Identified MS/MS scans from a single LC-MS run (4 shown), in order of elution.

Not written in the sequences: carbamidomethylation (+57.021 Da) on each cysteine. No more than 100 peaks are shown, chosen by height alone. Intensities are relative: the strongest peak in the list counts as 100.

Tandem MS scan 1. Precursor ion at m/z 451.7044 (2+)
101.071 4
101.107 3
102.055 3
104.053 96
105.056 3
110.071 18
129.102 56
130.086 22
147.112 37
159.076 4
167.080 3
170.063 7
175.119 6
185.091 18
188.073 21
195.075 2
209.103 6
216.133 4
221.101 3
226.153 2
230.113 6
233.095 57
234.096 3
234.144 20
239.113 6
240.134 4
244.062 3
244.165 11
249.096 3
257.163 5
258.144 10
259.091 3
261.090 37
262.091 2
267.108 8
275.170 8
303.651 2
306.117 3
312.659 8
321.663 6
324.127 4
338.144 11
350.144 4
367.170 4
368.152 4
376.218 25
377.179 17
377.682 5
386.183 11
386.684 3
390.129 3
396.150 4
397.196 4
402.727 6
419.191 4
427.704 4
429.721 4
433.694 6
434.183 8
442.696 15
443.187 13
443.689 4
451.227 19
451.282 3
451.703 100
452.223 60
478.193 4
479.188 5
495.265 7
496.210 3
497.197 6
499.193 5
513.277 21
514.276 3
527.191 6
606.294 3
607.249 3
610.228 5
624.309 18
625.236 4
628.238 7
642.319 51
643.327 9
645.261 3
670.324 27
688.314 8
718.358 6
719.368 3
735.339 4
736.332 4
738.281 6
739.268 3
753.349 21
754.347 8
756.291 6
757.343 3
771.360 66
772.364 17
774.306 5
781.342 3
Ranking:
  MEEHTQK, confident, 99%
Peaks accounted for:
y1 147.112
y2 275.170
y3 376.218
y4 513.277
y5 642.319
y5^2+ 321.663
y6 771.360
y6^2+ 386.183
b2 261.090
b3 390.129
b4 527.191
b5 628.238
b6 756.291
y1-18 129.102
y1-17 130.086
y2-18 257.163
y2-17 258.144
y4-18 495.265
y5-18 624.309
y5-18^2+ 312.659
y6-18 753.349
y6-18^2+ 377.179
b5-18 610.228
b6-18 738.281
b6-17 739.268
a2 233.095
a4 499.193
precursor-18^2+ 442.696
precursor-17^2+ 443.187
precursor^2+ 451.703
internal-HT-18 221.101
internal-TQ 230.113
internal-HT 239.113
internal-EH-18 249.096
internal-EE 259.091
internal-EH 267.108
internal-HTQ 367.170
internal-EEH 396.150
internal-EHTQ 496.210
internal-EEHT 497.197
imm(Q) 101.071
imm(K) 101.107
imm(E) 102.055
imm(M) 104.053
imm(H) 110.071
imm(M) isotope 105.056
a2 isotope 234.096
b2 isotope 262.091
y6-18^2+ isotope 377.682
y6^2+ isotope 386.684
precursor-17^2+ isotope 443.689
y4 isotope 514.276
y5 isotope 643.327
y6-18 isotope 754.347
y6 isotope 772.364

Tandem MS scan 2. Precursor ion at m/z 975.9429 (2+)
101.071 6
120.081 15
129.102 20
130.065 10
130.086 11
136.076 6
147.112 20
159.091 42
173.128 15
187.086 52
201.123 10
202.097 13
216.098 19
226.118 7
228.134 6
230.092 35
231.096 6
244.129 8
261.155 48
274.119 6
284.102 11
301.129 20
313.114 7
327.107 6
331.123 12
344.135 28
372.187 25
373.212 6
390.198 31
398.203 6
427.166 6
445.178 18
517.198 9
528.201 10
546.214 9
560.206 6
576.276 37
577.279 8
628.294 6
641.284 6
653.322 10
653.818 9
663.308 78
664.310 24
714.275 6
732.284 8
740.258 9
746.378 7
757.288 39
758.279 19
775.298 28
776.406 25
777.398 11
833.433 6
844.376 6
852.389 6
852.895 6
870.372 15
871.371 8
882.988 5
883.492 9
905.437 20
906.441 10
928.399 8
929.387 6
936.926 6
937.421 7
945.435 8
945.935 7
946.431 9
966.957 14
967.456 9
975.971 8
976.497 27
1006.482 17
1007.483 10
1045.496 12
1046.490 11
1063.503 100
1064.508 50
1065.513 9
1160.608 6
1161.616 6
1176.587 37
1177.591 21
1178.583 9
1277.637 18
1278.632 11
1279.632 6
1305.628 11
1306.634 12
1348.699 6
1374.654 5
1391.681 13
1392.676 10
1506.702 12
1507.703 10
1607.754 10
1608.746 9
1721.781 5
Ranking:
  (+43.01)-WNTDNTLGTEISWENK, confident, 99%
Peaks accounted for:
y1 147.112
y2 261.155
y3 390.198
y4 576.276
y5 663.308
y7 905.437
y8 1006.482
y9 1063.503
y10 1176.587
y11 1277.637
y12 1391.681
y13 1506.702
y14 1607.754
y15 1721.781
b1 230.092
b2 344.135
b3 445.178
b4 560.206
b6 775.298
y1-18 129.102
y1-17 130.086
y2-17 244.129
y3-18 372.187
y9-18 1045.496
y12-17 1374.654
y15-18^2+ 852.389
b2-17 327.107
b6-18 757.288
b6-17 758.279
b7-18 870.372
a1 202.097
internal-IS-28 173.128
internal-IS 201.123
internal-NT 216.098
internal-TE 231.096
internal-SW 274.119
internal-NTD-18 313.114
internal-NTD 331.123
imm(W) 159.091
y4 isotope 577.279
y5 isotope 664.310
y15-18^2+ isotope 852.895
b7-18 isotope 871.371
y7 isotope 906.441
y8 isotope 1007.483
y9 isotope 1064.508
y9 2nd isotope 1065.513
y10 isotope 1177.591
y11 isotope 1278.632
y11 2nd isotope 1279.632
y12 isotope 1392.676
y13 isotope 1507.703
y14 isotope 1608.746

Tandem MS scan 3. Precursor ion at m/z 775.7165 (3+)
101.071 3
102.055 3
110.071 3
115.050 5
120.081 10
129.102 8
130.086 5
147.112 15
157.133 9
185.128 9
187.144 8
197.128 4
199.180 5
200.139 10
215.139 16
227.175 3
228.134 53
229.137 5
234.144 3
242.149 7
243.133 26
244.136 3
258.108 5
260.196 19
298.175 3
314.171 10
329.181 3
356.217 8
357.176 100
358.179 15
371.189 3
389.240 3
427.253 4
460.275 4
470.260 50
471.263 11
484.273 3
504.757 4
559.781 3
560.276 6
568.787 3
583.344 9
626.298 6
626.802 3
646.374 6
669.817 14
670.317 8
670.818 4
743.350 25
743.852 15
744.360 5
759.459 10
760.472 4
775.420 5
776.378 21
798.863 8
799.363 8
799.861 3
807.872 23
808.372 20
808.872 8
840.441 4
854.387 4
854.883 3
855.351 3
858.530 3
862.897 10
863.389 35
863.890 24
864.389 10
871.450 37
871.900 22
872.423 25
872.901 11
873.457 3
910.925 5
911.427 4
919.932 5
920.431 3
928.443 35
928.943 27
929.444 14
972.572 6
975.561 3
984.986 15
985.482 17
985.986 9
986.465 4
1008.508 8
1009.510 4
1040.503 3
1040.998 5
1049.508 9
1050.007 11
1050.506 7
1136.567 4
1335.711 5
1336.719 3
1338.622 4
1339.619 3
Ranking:
  (+43.01)-AIELLQEFSDQHPENAAEIK, confident, 99%
Peaks accounted for:
y1 147.112
y2 260.196
y3 389.240
y4 460.275
y8 871.450
y9 1008.508
y9^2+ 504.757
y10 1136.567
y10^2+ 568.787
y11^2+ 626.298
y12 1338.622
y12^2+ 669.817
y13^2+ 743.350
y14^2+ 807.872
y15^2+ 871.900
y16^2+ 928.443
y17^2+ 984.986
y18^2+ 1049.508
b1 115.050
b2 228.134
b3 357.176
b4 470.260
b5 583.344
b7 840.441
y1-18 129.102
y1-17 130.086
y10-18^2+ 559.781
y10-17^2+ 560.276
y14-18^2+ 798.863
y15-18^2+ 862.897
y15-17^2+ 863.389
y16-17^2+ 919.932
y18-18^2+ 1040.503
y18-17^2+ 1040.998
a2 200.139
a3 329.181
internal-LL-28 199.180
internal-IE-28 215.139
internal-LL 227.175
internal-LQ 242.149
internal-IE 243.133
internal-QE 258.108
internal-AEI 314.171
internal-IEL 356.217
internal-LQE 371.189
internal-ELLQ 484.273
imm(Q) 101.071
imm(E) 102.055
imm(H) 110.071
imm(F) 120.081
b2 isotope 229.137
internal-IE isotope 244.136
b3 isotope 358.179
b4 isotope 471.263
y11^2+ isotope 626.802
y12^2+ isotope 670.317
y12^2+ 2nd isotope 670.818
y13^2+ isotope 743.852
y14-18^2+ isotope 799.363
y14-18^2+ 2nd isotope 799.861
y14^2+ isotope 808.372
y14^2+ 2nd isotope 808.872
y15-17^2+ isotope 863.890
y15-17^2+ 2nd isotope 864.389
y16-17^2+ isotope 920.431
y16^2+ isotope 928.943
y16^2+ 2nd isotope 929.444
y17^2+ isotope 985.482
y17^2+ 2nd isotope 985.986
y9 isotope 1009.510
y18^2+ isotope 1050.007
y18^2+ 2nd isotope 1050.506
y12 isotope 1339.619

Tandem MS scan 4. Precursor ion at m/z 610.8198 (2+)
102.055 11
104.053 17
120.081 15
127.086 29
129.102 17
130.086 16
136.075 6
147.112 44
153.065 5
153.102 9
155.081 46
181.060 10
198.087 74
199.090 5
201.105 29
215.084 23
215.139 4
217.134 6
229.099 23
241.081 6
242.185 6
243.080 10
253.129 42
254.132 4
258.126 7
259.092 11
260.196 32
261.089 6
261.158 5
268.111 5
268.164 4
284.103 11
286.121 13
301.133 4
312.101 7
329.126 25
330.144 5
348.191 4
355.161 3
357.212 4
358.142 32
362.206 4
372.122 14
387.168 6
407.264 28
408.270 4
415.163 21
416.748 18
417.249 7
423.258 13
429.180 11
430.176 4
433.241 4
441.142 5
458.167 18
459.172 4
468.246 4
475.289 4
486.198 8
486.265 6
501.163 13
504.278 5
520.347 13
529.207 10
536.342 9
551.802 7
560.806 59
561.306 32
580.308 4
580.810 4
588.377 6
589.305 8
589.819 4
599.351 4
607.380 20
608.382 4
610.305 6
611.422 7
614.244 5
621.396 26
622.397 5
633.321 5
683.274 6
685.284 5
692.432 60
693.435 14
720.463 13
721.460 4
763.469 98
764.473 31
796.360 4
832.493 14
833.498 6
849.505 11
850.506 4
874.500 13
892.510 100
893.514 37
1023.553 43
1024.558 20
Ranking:
  (+43.01)-GPMEAATLFLK, confident, 99%
Peaks accounted for:
y1 147.112
y2 260.196
y3 407.264
y4 520.347
y5 621.396
y6 692.432
y7 763.469
y8 892.510
y9 1023.553
y10^2+ 560.806
b2 198.087
b3 329.126
b4 458.167
b5 529.207
y1-18 129.102
y1-17 130.086
y2-18 242.185
y8-18 874.500
y10-18^2+ 551.802
b7-18 683.274
b8-18 796.360
a3 301.133
a4 430.176
internal-PM-28 201.105
internal-TL 215.139
internal-PM 229.099
internal-ME-18 243.080
internal-ME 261.089
internal-LF 261.158
internal-AATL 357.212
internal-PME 358.142
internal-TLF 362.206
internal-PMEA 429.180
internal-ATLF 433.241
internal-TLFL 475.289
imm(E) 102.055
imm(M) 104.053
imm(F) 120.081
b2 isotope 199.090
y3 isotope 408.270
b4 isotope 459.172
y10^2+ isotope 561.306
y5 isotope 622.397
y6 isotope 693.435
y7 isotope 764.473
y8 isotope 893.514
y9 isotope 1024.558

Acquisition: Species of origin: Homo sapiens. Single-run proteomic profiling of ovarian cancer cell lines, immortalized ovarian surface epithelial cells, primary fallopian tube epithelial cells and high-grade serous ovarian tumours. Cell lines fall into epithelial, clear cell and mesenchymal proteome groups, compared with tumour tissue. Sample details: material: cell line; strain: 59M. The peptides result from digestion with trypsin. Fragmentation was carried out by HCD.